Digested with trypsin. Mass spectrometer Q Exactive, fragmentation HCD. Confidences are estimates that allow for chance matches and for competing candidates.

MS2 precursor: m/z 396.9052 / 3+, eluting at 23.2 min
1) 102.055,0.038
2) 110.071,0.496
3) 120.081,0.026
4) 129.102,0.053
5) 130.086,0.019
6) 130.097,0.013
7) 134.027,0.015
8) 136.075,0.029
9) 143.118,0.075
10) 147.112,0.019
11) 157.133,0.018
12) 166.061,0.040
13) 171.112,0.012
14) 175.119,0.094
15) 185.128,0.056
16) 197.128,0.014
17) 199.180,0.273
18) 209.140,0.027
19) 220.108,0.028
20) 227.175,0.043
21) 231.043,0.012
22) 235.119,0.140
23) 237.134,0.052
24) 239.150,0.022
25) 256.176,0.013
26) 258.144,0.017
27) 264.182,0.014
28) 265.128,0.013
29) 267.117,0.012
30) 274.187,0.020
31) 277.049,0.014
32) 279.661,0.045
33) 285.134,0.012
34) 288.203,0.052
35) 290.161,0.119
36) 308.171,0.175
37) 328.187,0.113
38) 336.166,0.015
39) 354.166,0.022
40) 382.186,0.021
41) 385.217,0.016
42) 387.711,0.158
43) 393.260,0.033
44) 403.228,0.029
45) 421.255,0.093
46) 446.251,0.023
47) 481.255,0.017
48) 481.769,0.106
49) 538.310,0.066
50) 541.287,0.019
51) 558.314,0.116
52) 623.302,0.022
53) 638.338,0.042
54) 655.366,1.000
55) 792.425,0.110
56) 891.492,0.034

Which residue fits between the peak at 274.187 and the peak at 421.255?
Peak-to-peak difference 147.068; matches phenylalanine (F), residue mass 147.068.

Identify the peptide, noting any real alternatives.
1. IIAVHPHFVR (99%)

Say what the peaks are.
175.119: y1 | 274.187: y2 | 421.255: y3 | 558.314: y4 | 279.661: y4^2 | 655.366: y5 | 328.187: y5^2 | 792.425: y6 | 891.492: y7 | 446.251: y7^2 | 481.769: y8^2 | 538.310: y9^2 | 227.175: b2 | 256.176: y2-H2O | 541.287: y4-NH3 | 638.338: y5-NH3 | 199.180: a2 | 143.118: AV-CO internal | 157.133: IA-CO internal | 171.112: AV internal | 185.128: IA internal | 209.140: VH-CO internal | 235.119: HP internal | 237.134: VH internal | 285.134: HF internal | 308.171: AVH internal | 382.186: PHF internal | 481.255: PHFV internal | 110.071: immonium H | 120.081: immonium F

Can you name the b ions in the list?
b2.

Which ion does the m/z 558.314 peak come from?
The signal at m/z 558.314 is annotated y4: the last 4 residues (HFVR), charge 1+.